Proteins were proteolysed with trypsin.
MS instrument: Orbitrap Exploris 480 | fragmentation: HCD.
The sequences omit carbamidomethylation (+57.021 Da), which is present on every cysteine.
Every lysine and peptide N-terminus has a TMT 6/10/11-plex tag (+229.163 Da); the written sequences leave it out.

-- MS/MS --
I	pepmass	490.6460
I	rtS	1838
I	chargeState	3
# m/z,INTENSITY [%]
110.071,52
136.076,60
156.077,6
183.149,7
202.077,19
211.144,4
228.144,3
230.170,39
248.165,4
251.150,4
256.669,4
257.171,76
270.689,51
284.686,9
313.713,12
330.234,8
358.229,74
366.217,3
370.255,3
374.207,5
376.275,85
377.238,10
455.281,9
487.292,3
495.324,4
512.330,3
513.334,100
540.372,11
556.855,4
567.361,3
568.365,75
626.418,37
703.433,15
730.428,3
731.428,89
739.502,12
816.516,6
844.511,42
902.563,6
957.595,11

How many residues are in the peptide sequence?
The peptide has 8 residues.

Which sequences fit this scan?
QPIYLLHK
ID confidence: confident, 99%

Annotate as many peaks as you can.
376.28 = y(1); 513.33 = y(2); 257.17 = y(2)^2; 626.42 = y(3); 313.71 = y(3)^2; 739.50 = y(4); 370.26 = y(4)^2; 902.56 = y(5); 556.86 = y(7)^2; 358.23 = b(1); 455.28 = b(2); 568.37 = b(3); 731.43 = b(4); 844.51 = b(5); 957.60 = b(6); 495.32 = y(2)-H2O; 330.23 = a(1); 540.37 = a(3); 703.43 = a(4); 816.52 = a(5); 183.15 = int. PI-CO; 211.14 = int. PI; 251.15 = int. LH; 374.21 = int. PIY; 487.29 = int. PIYL; 110.07 = H immonium; 136.08 = Y immonium; 230.17 = whole tag